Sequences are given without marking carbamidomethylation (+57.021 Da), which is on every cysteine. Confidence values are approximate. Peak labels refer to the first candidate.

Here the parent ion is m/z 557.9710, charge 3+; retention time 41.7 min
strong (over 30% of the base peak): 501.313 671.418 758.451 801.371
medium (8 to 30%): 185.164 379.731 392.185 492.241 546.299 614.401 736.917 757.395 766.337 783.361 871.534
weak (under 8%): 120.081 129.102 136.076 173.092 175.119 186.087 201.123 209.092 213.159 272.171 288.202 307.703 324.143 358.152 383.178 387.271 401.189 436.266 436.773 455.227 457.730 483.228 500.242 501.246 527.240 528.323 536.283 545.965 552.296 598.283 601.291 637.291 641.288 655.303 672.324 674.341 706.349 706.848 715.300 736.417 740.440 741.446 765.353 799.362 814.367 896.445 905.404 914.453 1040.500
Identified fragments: 175.119 y1, 288.202 y2, 387.271 y3, 501.313 y4, 614.401 y5, 307.703 y5^2+, 671.418 y6, 758.451 y7, 379.731 y7^2+, 871.534 y8, 436.266 y8^2+, 736.417 y14^2+, 801.371 b8, 401.189 b8^2+, 914.453 b9, 457.730 b9^2+, 501.246 b10^2+, 740.440 y7-H2O, 527.240 b5-H2O, 598.283 b6-H2O, 655.303 b7-H2O, 783.361 b8-H2O, 392.185 b8-H2O^2+, 896.445 b9-H2O, 492.241 b10-H2O^2+, 1040.500 b11-H2O, 173.092 a2, 552.296 parent-NH3^3+, 185.164 internal-VL-CO, 186.087 internal-GQ, 201.123 internal-IS, 213.159 internal-VL
Candidates, best first:
  Q(deam)ATKDAGQISGLNVLR (85%)
  QATKDAGQ(deam)ISGLNVLR (10%)
Molecular formula: C70H122N22O25 | Mass error: -2.4 ppm | Cleavages seen: 9 of 15 | Organism: Homo sapiens | Observed mass: 1670.891 Da | Order not fixed by the main ion series: Q1-A2, T3-Q8

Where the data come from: The sample was prepared from Homo sapiens. The proteins were cleaved with trypsin. Fragmentation was done with HCD.